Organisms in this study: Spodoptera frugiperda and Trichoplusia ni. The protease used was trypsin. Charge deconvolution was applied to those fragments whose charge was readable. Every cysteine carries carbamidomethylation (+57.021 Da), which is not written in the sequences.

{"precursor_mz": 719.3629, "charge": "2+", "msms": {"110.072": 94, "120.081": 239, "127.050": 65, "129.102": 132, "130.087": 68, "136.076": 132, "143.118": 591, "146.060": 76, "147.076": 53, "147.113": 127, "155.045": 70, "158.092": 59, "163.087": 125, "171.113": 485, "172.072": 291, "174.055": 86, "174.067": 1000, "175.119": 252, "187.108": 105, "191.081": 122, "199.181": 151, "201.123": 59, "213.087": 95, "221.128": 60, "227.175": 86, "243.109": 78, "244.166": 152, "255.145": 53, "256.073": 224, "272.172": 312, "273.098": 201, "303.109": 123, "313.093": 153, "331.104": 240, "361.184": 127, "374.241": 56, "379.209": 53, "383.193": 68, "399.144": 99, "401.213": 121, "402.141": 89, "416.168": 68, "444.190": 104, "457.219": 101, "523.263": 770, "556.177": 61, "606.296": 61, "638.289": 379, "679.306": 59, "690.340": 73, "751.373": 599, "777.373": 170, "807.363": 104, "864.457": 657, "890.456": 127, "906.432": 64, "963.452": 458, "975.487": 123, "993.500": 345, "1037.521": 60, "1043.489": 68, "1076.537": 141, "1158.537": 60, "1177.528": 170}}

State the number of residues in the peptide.
Residue count: 13.

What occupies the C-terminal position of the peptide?
The residue is lysine (K).

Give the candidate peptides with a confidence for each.
1. GLETFLSSNDNLK: 99%

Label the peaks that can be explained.
120.08 imm F; 129.10 y1-H2O; 130.09 y1-NH3; 143.12 a2; 147.11 y1; 171.11 b2; 374.24 y3; 383.19 b4-H2O; 690.34 y6; 777.37 y7; 890.46 y8; 1037.52 y9

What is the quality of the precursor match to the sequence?
Theoretical m/z 719.3646; mass error -2.4 ppm.

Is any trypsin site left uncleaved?
Zero.